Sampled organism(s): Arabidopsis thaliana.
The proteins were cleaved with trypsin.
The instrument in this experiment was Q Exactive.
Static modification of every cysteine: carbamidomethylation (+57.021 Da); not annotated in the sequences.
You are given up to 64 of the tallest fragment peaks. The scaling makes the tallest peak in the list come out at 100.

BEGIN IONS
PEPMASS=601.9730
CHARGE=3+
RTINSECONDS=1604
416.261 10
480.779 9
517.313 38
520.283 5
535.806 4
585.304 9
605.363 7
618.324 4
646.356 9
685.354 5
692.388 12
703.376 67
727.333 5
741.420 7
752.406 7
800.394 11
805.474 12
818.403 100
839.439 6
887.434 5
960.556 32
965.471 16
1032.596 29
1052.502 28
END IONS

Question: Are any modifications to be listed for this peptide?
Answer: Yes, it carries oxidation on M6.

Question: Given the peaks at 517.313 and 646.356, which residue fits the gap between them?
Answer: Between the peaks lies a gap of 129.043, matching glutamate (E), for which the residue mass is 129.043.

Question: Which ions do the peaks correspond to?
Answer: {"y3": 416.261, "y4": 517.313, "b5": 605.363, "y5": 646.356, "y6-H2O": 685.354, "y6": 703.376, "b6": 752.406, "y7-H2O": 800.394, "y7": 818.403, "b7": 839.439, "y8": 965.471, "y9": 1052.502}

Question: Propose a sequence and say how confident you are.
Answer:
* LKTYVM(+15.99)SFDGETLQR (confidence 0.99)

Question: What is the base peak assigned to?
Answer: Peak m/z 818.403 -> y7: the last 7 residues (DGETLQR), charge 1+.

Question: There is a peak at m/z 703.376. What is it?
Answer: m/z 703.376 represents y6, namely the last 6 residues (GETLQR), charge 1+.

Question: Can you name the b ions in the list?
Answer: b5, b6 and b7.

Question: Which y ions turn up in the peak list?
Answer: y3, y4, y5, y6, y7, y8 and y9.